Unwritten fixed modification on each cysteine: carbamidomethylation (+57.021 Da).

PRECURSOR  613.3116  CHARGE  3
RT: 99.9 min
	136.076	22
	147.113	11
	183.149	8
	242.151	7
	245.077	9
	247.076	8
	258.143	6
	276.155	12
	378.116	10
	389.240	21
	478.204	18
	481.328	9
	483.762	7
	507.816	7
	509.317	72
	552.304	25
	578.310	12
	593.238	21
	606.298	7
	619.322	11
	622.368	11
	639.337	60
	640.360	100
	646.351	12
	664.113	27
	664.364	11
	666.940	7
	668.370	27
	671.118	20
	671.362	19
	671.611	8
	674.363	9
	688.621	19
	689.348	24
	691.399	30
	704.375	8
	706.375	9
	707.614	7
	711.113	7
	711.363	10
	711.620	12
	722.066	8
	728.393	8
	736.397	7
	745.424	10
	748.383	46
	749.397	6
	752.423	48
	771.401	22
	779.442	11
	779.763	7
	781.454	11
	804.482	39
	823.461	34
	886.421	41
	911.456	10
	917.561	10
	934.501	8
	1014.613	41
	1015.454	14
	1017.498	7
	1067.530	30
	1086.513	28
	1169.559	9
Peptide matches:
1. [Carbamyl]-RLPVMMDEALSYLEK 99%
Monoisotopic mass: 1836.9114 Da
Cleavages seen: 11 of 14
Protein's organism: Homo sapiens
Neutral mass: 1836.913 Da
Matched peaks:
* 640.360 = b5
* 509.317 = b4
* 639.337 = y5
* 752.423 = y6
* 886.421 = b7
* 823.461 = y7
* 1067.530 = y9
* 1086.513 = b9
* 552.304 = y4
* 771.401 = b6
* 136.076 = imm. Y
* 389.240 = y3
* 276.155 = y2
* 147.113 = y1
* 378.116 = int(MMD)
* 245.077 = int(DE)
* 481.328 = a4
* 247.076 = int(MD)
* 934.501 = y8-18
* 258.143 = y2-18

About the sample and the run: Species of origin: Homo sapiens. Sample details: strain: U2OS; treatment: untreated; time: 0 h; extract: His10-SUMO-2 conjugate purification (denaturing). Protease used: trypsin. These are HCD spectra.